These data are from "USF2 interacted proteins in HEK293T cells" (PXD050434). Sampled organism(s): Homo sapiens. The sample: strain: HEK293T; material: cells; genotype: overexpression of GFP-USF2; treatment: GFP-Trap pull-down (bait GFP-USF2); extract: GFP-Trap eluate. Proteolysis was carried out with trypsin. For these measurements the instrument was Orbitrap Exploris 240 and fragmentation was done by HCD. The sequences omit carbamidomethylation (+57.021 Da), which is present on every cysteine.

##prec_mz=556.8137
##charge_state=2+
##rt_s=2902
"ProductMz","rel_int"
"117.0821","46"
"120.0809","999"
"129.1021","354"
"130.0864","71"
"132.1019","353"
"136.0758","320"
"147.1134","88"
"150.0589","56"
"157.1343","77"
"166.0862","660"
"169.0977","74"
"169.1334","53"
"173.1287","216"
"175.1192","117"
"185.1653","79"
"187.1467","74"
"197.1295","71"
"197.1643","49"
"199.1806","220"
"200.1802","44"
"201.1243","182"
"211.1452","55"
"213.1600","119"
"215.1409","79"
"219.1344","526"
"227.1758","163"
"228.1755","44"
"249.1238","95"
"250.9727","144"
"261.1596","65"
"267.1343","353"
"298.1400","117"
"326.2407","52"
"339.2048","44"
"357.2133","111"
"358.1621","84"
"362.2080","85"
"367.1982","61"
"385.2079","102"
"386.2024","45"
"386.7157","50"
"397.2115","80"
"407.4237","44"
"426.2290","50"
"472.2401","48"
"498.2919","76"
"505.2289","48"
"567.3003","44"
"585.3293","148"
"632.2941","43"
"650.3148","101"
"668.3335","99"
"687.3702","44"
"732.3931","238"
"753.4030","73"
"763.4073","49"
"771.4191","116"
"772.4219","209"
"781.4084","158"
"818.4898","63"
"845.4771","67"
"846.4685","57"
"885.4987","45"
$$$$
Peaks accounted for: 132.1019 y1, 219.1344 y2, 845.4771 y8, 197.1295 b2, 397.2115 b4, 668.3335 b7, 781.4084 b8, 201.1243 y2-H2O, 650.3148 b7-H2O, 763.4073 b8-H2O, 169.1334 a2, 298.1400 int. PAE, 385.2079 int. PSSL, 498.2919 int. PSSLL, 585.3293 int. PSSLLS
Candidates, best first:
  VPAEPSSLLSL, 99%
PTMs: none; Chemical formula: C50H85N11O17; Precursor error: +0.3 ppm; Matched intensity: 26%; Cleavages seen: 7 of 10; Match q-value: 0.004; Organism: Homo sapiens; Observed mass: 1111.613 Da; Termini: one end was not made by the enzyme; Stretches of unproven order: V1-P2, P5-S7